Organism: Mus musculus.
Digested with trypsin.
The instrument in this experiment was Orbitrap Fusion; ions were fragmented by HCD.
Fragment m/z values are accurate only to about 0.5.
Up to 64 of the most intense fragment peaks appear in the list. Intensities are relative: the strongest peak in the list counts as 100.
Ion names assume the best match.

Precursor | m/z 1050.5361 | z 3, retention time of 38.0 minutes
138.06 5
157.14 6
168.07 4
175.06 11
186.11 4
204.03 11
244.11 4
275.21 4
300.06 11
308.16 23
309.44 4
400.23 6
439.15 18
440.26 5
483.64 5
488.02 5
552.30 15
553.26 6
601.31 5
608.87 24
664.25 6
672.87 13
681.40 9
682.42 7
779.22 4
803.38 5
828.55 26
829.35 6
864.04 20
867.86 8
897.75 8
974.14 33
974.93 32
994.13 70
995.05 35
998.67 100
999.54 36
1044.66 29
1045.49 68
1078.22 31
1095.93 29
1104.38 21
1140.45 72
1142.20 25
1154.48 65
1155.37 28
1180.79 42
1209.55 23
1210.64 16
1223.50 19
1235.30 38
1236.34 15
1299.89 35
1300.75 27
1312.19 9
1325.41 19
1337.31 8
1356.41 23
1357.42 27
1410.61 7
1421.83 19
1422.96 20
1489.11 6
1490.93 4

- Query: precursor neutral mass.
  3148.586 Da. Working: subtract the proton mass 1.00728 from the m/z, then multiply by 3.

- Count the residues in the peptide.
  The peptide is 27 residues long.

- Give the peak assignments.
  175.06  y1
608.87  y10^2
672.87  y11^2
828.55  y14^2
864.04  y15^2
1078.22  y19^2
1142.20  y20^2
1235.30  y21^2
1299.89  y22^2
1356.41  y23^2
1421.83  y24^2
994.13  y25^3
308.16  b3
439.15  b4
552.30  b5
681.40  b6
1325.41  b23^2
1410.61  b25^2
157.14  y1-H2O
1044.66  parent-H2O^3
440.26  b4+i
553.26  b5+i

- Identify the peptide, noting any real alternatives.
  {"VAHMIEWQGWGKAPTIQPQHSHEAVRR": "very high, 99%"}

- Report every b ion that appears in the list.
  b3, b4, b5, b6, b23 and b25.

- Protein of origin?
  Protein FAM131B (Fam131b, Q3TY60), residues 82 to 108.

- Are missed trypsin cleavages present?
  The missed-cleavage count is 2, with no cut after K12 and R26.